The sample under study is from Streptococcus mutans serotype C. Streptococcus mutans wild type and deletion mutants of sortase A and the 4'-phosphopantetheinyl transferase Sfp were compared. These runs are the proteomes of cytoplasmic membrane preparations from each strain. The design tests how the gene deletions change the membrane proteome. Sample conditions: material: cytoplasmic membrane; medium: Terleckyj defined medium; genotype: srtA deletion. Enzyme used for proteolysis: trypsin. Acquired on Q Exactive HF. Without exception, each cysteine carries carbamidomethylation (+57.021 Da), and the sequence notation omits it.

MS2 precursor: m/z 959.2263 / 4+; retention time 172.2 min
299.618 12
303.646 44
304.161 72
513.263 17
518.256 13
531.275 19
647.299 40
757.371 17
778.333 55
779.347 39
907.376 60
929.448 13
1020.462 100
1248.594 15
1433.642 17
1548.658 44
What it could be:
#1 STLSAAIMGNPIFEVTQGEILLDGENILEMEVDER 0.90
Modifications: none
Elemental formula: C165H269N41O59S2
Precursor mass error: +0.3 ppm
Cleavages seen: 9 of 34
Protein's organism: Streptococcus mutans
Measured neutral mass: 3832.876 Da
Fragment assignments: 304.161 [y2], 513.263 [b6-H2O], 518.256 [y4], 531.275 [b6], 647.299 [y5], 778.333 [y6], 907.376 [y7], 929.448 [b10-NH3], 1020.462 [y8], 1433.642 [y12], 1548.658 [y13]